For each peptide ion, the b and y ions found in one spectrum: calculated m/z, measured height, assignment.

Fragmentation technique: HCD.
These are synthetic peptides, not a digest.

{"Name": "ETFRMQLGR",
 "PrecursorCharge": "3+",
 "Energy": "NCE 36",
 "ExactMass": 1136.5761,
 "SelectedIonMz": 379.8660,
 "masses": [175.119,232.140,345.224,380.716,454.250,473.283,504.774,604.324],
 "heights": [95,100,95,55,64,41,16,58],
 "ann": ["y(1)","y(2)","y(3)","y(6)(2+)","y(7)(2+)","y(4)","y(8)(2+)","y(5)"]}

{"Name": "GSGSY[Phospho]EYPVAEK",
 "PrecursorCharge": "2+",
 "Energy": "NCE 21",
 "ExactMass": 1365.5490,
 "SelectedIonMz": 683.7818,
 "masses": [145.061,147.113,276.155,289.114,347.193,446.261,532.144,543.314,583.244,611.755,655.271,661.187,706.377,824.250,835.420,921.303,1020.371,1078.449,1091.408,1165.481,1220.451,1222.503],
 "heights": [2,10,13,8,25,4,5,66,39,100,17,10,25,28,18,2,14,21,10,5,9,4],
 "ann": ["b(2)","y(1)","y(2)","b(4)","y(3)","y(4)","b(5)","y(5)","y(9)(2+)","y(10)(2+)","y(11)(2+)","b(6)","y(6)","b(7)","y(7)","b(8)","b(9)","y(8)","b(10)","y(9)","b(11)","y(10)"]}

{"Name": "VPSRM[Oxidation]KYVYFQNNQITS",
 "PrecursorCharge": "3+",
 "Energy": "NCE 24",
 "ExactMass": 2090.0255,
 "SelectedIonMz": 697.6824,
 "masses": [106.050,207.098,489.266,570.797,644.331,708.361,765.382,822.404,886.433,942.975,993.499],
 "heights": [6,67,11,6,11,17,17,17,100,100,6],
 "ann": ["y(1)","y(2)","b(8)(2+)","b(9)(2+)","b(10)(2+)","b(11)(2+)","b(12)(2+)","b(13)(2+)","b(14)(2+)","b(15)(2+)","b(16)(2+)"]}

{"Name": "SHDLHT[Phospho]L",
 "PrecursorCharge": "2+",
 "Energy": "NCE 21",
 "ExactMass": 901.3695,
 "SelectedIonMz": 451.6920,
 "masses": [132.102,225.098,295.638,313.116,340.125,386.145,408.176,450.175,453.209,563.259,590.268,678.286],
 "heights": [5,100,26,12,21,77,46,12,15,21,77,95],
 "ann": ["y(1)","b(2)","b(5)(2+)","y(2)","b(3)","b(6)(2+)","y(6)(2+)","y(3)","b(4)","y(4)","b(5)","y(5)"]}

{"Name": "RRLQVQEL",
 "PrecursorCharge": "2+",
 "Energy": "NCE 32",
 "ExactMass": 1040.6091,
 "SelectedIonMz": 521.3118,
 "masses": [132.102,313.210,391.243,455.764],
 "heights": [40,40,60,100],
 "ann": ["y(1)","b(2)","b(6)(2+)","b(7)(2+)"]}

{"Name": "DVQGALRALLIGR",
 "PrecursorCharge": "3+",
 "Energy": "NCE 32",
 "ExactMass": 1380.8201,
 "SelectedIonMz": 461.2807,
 "masses": [175.119,215.103,232.140,343.161,345.224,399.769,456.311,458.309,491.830,520.340,571.393,575.851,584.370,642.430],
 "heights": [5,8,3,2,6,2,4,7,5,69,2,28,100,5],
 "ann": ["y(1)","b(2)","y(2)","b(3)","y(3)","y(7)(2+)","y(8)(2+)","y(4)","y(9)(2+)","y(10)(2+)","y(5)","b(11)(2+)","y(11)(2+)","y(6)"]}

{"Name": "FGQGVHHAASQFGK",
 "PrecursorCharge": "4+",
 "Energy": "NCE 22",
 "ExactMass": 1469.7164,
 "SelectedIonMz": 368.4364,
 "masses": [147.113,176.105,204.134,205.097,278.805,283.650,302.484,331.495,333.156,351.203,374.181,382.185,390.177,417.704,423.217,441.890,453.222,479.261,491.746,496.738,560.768,566.293,569.791,626.305,637.330,708.367,763.363,845.426],
 "heights": [23,4,55,10,11,4,17,17,4,100,10,39,4,57,11,42,70,10,19,38,25,28,46,3,5,4,4,3],
 "ann": ["y(1)","y(3)(2+)","y(2)","b(2)","b(8)(3+)","y(5)(2+)","b(9)(3+)","b(10)(3+)","b(3)","y(3)","b(11)(3+)","b(7)(2+)","b(4)","b(8)(2+)","y(8)(2+)","y(13)(3+)","b(9)(2+)","y(4)","y(9)(2+)","b(10)(2+)","b(11)(2+)","y(5)","y(11)(2+)","b(6)","y(6)","y(7)","b(7)","y(8)"]}